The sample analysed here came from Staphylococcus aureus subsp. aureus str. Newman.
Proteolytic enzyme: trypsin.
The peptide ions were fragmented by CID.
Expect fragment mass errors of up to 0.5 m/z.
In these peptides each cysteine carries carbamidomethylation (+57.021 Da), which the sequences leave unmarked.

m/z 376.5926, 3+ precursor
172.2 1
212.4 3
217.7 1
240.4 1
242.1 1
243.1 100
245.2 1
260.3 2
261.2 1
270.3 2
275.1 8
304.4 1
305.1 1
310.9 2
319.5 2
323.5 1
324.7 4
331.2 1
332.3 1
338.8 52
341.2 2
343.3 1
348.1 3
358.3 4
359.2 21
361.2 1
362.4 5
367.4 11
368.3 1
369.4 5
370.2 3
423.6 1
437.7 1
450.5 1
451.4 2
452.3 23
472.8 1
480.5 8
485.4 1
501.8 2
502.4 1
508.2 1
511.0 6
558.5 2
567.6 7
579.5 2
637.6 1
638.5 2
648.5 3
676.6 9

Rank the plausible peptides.
R[Label:13C(6)15N(4)]ATIPVLIVK[Label:13C(6)15N(2)] - 0.98

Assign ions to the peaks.
| m/z | ion |
|---|---|
| 367.4 | y3+ |
| 480.5 | y4+ |
| 579.5 | y5+ |
| 676.6 | y6+ |
| 338.8 | y6++ |
| 452.3 | b4+ |
| 275.1 | b5++ |
| 648.5 | b6+ |
| 324.7 | b6++ |
| 368.3 | y3+ isotope |

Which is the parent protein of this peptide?
Universal stress protein family protein (NWMN_1600, A0A0H3K8R0), residues 128 to 137.

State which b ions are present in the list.
b4, b5 and b6.

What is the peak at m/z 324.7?
m/z 324.7 represents b6++, namely the first 6 residues (RATIPV), charge 2+.

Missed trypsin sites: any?
None were missed.